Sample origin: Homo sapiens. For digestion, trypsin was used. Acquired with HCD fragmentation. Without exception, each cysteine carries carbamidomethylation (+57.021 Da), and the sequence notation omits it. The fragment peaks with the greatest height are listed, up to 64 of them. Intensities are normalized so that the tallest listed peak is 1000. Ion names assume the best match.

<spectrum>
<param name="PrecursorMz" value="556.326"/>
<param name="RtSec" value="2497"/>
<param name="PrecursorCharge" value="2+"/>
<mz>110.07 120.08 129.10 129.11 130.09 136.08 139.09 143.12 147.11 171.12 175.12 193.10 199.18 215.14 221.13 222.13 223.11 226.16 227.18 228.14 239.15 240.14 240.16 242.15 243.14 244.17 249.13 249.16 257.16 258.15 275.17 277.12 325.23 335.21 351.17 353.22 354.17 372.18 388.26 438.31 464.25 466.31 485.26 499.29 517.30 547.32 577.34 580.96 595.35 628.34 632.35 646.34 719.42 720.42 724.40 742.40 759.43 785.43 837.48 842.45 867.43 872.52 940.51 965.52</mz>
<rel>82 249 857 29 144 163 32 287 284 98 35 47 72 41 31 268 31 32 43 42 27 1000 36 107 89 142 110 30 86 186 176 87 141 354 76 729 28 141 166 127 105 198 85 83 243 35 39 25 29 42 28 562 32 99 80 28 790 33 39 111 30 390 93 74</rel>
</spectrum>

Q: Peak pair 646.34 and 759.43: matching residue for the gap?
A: The gap equals 113.09 and corresponds to leucine or isoleucine (L/I), which has a residue mass of 113.08.

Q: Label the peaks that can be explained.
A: 147.11: y1 +K; 275.17: y2 +Q; 388.26: y3 +L; 517.30: y4 +E; 646.34: y5 +E; 759.43: y6 +L; 872.52: y7 +I; 240.14: b2 +(pyro)-QK; 353.22: b3 +I; 466.31: b4 +L; 595.35: b5 +E; 724.40: b6 +E; 837.48: b7 +L; 129.10: y1-18; 130.09: y1-17; 257.16: y2-18; 258.15: y2-17; 499.29: y4-18; 628.34: y5-18; 742.40: y6-17; 222.13: b2-18; 223.11: b2-17; 335.21: b3-18; 577.34: b5-18; 325.23: a3; 438.31: a4; 547.32: precursor-18^2; 199.18: IL-28 internal; 215.14: LE-28 internal; 227.18: IL internal; 242.15: LQ internal; 243.14: LE internal; 354.17: LEE-18 internal; 372.18: LEE internal; 485.26: ILEE internal

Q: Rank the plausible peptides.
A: (pyro)-QKILEELQK (confidence 99%)